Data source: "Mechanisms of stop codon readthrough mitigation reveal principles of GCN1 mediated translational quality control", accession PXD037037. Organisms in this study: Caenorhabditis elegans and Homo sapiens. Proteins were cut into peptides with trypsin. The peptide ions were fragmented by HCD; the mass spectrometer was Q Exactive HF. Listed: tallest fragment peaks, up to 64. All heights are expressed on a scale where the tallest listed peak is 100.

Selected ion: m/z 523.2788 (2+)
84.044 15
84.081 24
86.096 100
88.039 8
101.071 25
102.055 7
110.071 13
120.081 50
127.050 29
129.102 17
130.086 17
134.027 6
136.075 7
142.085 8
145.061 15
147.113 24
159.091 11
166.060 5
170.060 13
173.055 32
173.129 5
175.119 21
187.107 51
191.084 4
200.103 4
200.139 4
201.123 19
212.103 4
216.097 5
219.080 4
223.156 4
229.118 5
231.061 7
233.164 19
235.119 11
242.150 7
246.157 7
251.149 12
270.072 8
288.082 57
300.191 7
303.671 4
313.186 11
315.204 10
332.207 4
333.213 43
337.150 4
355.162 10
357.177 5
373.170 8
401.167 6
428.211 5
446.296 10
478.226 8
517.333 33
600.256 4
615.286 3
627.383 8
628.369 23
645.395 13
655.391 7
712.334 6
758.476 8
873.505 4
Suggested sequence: GDDLQAIK[+58.0055]K, likely, 75%
Measured neutral mass: 1044.543 Da
Ions assigned:
imm. L/I	86.10
b3+	288.08
y2+	333.21
y4+	517.33
b2+	173.06
imm. Q	101.07
y1+	147.11
imm. K-NH3	84.08
y5-NH3+	628.37
DL-CO internal	201.12
y1-NH3+	130.09
y1-H2O+	129.10
imm. Q-NH3	84.04
a2+	145.06
y5+	645.40
LQA internal	313.19
y3+	446.30
y2-H2O+	315.20
imm. D	88.04
y6+	758.48
b3-H2O+	270.07
a4+	373.17
IK[+58.0055] internal	300.19
LQ internal	242.15
DD internal	231.06
b4+	401.17
DLQ internal	357.18
DLQA internal	428.21
DL internal	229.12
QA internal	200.10
y7+	873.51
b6+	600.26